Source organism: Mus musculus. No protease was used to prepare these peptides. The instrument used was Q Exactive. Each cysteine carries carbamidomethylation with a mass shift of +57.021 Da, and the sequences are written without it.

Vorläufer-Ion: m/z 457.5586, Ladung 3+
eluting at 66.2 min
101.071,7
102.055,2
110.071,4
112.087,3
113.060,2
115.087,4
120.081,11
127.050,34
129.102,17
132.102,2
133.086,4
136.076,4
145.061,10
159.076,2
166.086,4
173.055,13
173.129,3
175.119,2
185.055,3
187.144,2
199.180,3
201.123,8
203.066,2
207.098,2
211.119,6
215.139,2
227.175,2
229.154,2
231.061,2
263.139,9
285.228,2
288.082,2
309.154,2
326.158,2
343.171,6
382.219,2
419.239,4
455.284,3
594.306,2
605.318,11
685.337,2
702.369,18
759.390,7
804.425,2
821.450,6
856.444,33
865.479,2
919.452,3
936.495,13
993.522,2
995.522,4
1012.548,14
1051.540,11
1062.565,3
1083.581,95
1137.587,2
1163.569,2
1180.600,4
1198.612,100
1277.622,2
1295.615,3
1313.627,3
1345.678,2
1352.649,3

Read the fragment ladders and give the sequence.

The precursor is at m/z 457.5586, its charge is 3+, and its neutral mass is 1369.654 Da.

y ions: C-terminus first, starting mass water plus a proton (19.018):
y1 166.086: +147.068 = F
y2 263.139: +97.053 = P
y3 419.239: +156.100 = R
y4 605.318: +186.079 = W
y5 702.369: +97.051 = P
y6 759.390: +57.021 = G
y7 856.444: +97.054 = P
y8 1012.548: +156.104 = R
y9 1083.581: +71.033 = A
y10 1198.612: +115.031 = D
y11 1313.627: +115.015 = D
The whole peptide (MH+) lies 57.03 above the last y ion, matching G

The b ions, taken from the N-terminus, build up from a proton (1.007):
b2 173.055: +172.048 = tentatively D + G, order unknown
b3 288.082: +115.027 = D

The matched peptide is GDDARPGPWRPF, calculated mass 1369.653 Da.

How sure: 99%
Assigned peaks:
1198.61  y10
1083.58  y9
856.44  y7
702.37  y5
1012.55  y8
173.06  b2
120.08  imm(F)
605.32  y4
145.06  a2
263.14  y2
759.39  y6
343.17  y5-NH3^2
1180.60  y10-H2O
166.09  y1
995.52  y8-NH3
419.24  y3
1295.62  y11-H2O
1313.63  y11
112.09  imm(R-NH3)
685.34  y5-NH3
382.22  int. ARPG
231.06  int. DD
288.08  b3
203.07  int. DD-CO